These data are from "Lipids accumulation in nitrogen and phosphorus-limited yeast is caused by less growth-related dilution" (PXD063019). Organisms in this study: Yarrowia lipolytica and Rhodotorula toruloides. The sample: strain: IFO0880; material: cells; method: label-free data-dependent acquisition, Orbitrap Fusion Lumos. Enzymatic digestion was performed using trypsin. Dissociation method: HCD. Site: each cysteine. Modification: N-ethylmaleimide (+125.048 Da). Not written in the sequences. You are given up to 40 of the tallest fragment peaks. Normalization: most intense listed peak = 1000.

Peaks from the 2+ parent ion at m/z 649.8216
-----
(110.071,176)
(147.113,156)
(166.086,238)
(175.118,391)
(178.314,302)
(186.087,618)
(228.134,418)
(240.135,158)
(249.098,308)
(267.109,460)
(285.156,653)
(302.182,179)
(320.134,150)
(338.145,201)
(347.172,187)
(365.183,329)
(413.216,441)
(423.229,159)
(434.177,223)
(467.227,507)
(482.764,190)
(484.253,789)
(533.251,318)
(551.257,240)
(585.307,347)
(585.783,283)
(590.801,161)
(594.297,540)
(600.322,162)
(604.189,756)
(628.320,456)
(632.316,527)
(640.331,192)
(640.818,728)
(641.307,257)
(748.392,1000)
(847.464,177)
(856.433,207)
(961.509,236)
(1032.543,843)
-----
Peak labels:
| m/z | ion |
|---|---|
| 147.11 | y1 |
| 423.23 | y3 |
| 748.39 | y6 |
| 847.46 | y7 |
| 961.51 | y8 |
| 1032.54 | y9 |
| 585.31 | y10 2+ |
| 267.11 | b2 |
| 338.15 | b3 |
| 551.26 | b5 |
| 249.10 | b2-H2O |
| 320.13 | b3-H2O |
| 434.18 | b4-H2O |
| 533.25 | b5-H2O |
| 365.18 | b7-H2O 2+ |
| 640.82 | parent-H2O 2+ |
| 641.31 | parent-NH3 2+ |
| 186.09 | int. AN |
| 285.16 | int. ANV |
| 110.07 | imm(H) |
Putative IDs:
1) EHANVPVEFEK (99%)
Molecular formula: C58H87N15O19; Calculated mass: 1297.6303 Da; Mass error: -1.2 ppm; Bonds covered: 7 of 10; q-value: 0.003; Specificity: one end was not made by the enzyme; Order not shown by the fragments: P6-E8, F9-E10